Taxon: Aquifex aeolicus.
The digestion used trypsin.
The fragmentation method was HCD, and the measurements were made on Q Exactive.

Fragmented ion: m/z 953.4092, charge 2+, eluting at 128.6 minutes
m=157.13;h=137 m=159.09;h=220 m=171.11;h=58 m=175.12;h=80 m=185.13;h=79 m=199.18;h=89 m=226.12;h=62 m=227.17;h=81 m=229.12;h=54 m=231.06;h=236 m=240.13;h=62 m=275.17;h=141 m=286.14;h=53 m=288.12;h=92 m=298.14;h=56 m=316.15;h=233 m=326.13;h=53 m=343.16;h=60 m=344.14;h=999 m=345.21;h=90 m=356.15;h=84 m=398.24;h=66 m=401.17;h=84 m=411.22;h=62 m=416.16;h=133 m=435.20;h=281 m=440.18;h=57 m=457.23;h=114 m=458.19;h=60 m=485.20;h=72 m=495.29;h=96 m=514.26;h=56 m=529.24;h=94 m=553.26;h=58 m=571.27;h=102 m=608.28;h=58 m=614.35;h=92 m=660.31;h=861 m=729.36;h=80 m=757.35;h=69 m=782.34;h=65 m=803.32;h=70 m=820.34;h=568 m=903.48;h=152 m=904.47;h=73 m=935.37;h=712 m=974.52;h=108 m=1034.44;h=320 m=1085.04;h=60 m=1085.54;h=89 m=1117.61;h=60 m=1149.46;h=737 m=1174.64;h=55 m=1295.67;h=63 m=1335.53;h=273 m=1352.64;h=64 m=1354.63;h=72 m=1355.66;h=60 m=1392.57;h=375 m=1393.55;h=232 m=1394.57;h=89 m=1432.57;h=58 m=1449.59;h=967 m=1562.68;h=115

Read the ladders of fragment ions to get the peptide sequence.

Precursor at m/z 953.4092 and 2+, hence neutral mass 1904.804 Da.

Beginning at water plus a proton (19.018), read the y ions from the C-terminus:
y? 275.17: +256.15 = possibly K + Q (order not shown)
y? 435.20: +160.03 = C(+57.02)
y? 660.31: +225.11 = possibly P + Q (order not shown)
y? 820.34: +160.03 = C(+57.02)
y? 935.37: +115.03 = D
y? 1034.44: +99.07 = V
y? 1149.46: +115.02 = D
y? 1335.53: +186.07 = W
y? 1392.57: +57.04 = G
y? 1449.59: +57.02 = G
y? 1562.68: +113.09 = L/I
Interval from the last y ion to the full peptide (MH+): 343.13 = unidentified residues

b ladder from the N-terminus, baseline proton = 1.007:
b2 231.06: +230.05 = a mass that would fit D + D
b3 344.14: +113.08 = L/I
b4 457.23: +113.09 = L/I
b5 514.26: +57.03 = G
b6 571.27: +57.01 = G
b7 757.35: +186.08 = W

Result: [230.05]LLGGWDVDC[+57.0215][225.11]C[+57.0215][256.15], incomplete where a mass is shown. Leu and Ile weigh the same, so both are written L.

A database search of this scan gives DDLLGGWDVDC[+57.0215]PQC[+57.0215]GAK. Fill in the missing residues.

230.05 = DD (calculated 230.054)
225.11 = PQ (calculated 225.111)
256.15 = GAK (calculated 256.154)
Peptide mass: 1904.803 Da (calculated).

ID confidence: very strong
Ions assigned:
ion	m/z
y(3) +GAK	275.17
y(4) +C[+57.0215]	435.20
y(6) +PQ	660.31
y(7) +C[+57.0215]	820.34
y(8) +D	935.37
y(9) +V	1034.44
y(10) +D	1149.46
y(11) +W	1335.53
y(12) +G	1392.57
y(13) +G	1449.59
y(14) +L	1562.68
b(2) +DD	231.06
b(3) +L	344.14
b(4) +L	457.23
b(5) +G	514.26
b(6) +G	571.27
b(7) +W	757.35
y(7)-NH3	803.32
y(13)-NH3	1432.57
b(3)-H2O	326.13
b(6)-H2O	553.26
a(3)	316.15
a(7)	729.36
int. LG	171.11
int. LL-CO	199.18
int. PQ	226.12
int. LL	227.17
int. DL	229.12
int. GGWD	416.16
Imm-W	159.09